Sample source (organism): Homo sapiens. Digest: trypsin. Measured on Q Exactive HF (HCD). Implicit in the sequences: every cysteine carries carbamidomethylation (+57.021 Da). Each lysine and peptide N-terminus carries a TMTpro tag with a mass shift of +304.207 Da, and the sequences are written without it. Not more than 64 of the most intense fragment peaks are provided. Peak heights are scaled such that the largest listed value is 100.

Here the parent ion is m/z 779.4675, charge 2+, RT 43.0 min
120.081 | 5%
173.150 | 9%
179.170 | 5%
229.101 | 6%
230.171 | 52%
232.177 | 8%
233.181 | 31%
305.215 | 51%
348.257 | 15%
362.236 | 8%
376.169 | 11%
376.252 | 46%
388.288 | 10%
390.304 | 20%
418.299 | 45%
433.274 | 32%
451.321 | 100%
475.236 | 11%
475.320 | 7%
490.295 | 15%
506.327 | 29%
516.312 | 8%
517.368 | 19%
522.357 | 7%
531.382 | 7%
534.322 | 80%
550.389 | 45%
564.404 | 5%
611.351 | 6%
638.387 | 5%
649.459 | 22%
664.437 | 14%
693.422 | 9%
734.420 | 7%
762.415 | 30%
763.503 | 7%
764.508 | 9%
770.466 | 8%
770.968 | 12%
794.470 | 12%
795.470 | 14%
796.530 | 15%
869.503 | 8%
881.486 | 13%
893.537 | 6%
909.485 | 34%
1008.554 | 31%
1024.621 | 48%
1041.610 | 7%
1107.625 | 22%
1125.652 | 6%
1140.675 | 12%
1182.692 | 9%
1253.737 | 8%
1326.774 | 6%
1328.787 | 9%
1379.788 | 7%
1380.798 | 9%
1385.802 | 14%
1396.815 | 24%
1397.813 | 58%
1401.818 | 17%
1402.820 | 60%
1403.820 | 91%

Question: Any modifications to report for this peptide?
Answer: No reportable modification.

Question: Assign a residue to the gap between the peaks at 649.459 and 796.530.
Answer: Difference 147.071, in line with phenylalanine (F) (residue mass 147.068).

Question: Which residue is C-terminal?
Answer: K, that is, lysine.

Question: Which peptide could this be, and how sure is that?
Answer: AGTPMFVVK
Est. probability: 0.99

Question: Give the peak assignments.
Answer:
m/z 120.081: Imm-F
m/z 229.101: int(PM)
m/z 305.215: cleaved tag
m/z 348.257: a1
m/z 376.169: int(PMF)
m/z 376.252: b1
m/z 433.274: b2
m/z 451.321: y1
m/z 475.236: int(PMFV)
m/z 506.327: a3
m/z 516.312: b3-18
m/z 534.322: b3
m/z 550.389: y2
m/z 649.459: y3
m/z 734.420: a5
m/z 762.415: b5
m/z 770.466: prec-18^2
m/z 770.968: prec-18^2 isotope
m/z 796.530: y4
m/z 881.486: a6
m/z 909.485: b6
m/z 1008.554: b7
m/z 1024.621: y6
m/z 1107.625: b8
m/z 1182.692: y8

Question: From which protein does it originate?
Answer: Elongation factor 2 (EEF2, P13639), residues 777 to 785.

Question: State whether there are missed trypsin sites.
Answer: None were missed.

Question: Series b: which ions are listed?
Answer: b1, b2, b3, b5, b6, b7 and b8.